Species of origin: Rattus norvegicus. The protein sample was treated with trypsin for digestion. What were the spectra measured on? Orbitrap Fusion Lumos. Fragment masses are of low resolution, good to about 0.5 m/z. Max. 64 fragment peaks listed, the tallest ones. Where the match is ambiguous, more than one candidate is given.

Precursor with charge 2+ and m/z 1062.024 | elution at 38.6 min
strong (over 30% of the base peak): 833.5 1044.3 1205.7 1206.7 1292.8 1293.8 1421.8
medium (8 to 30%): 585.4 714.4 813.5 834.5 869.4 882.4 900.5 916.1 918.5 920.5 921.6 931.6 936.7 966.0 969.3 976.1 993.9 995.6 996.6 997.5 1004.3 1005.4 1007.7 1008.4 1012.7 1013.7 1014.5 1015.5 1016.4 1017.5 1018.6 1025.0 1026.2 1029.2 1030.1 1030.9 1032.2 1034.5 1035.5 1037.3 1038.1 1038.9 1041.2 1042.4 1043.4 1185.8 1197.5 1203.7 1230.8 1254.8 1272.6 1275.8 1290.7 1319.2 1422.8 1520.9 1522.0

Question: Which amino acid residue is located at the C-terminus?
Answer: It is lysine (K).

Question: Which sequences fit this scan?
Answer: VSISSEVESPTSSPSSSSLQK (0.99)

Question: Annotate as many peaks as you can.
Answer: [(1205.7, "y(12)+"), (1292.8, "y(13)+"), (833.5, "y(8)+"), (1421.8, "y(14)+"), (1293.8, "y(13)+ M+1"), (1206.7, "y(12)+ M+1"), (1422.8, "y(14)+ M+1"), (1290.7, "b(13)+"), (920.5, "y(9)+"), (1520.9, "y(15)+"), (1007.7, "y(10)+"), (1012.7, "y(20)++"), (834.5, "y(8)+ M+1"), (1272.6, "b(13)-H2O+"), (918.5, "b(9)+"), (900.5, "b(9)-H2O+"), (1522.0, "y(15)+ M+1"), (969.3, "y(19)++"), (585.4, "b(6)-H2O+"), (921.6, "y(9)+ M+1"), (813.5, "b(8)-H2O+"), (1203.7, "b(12)+")]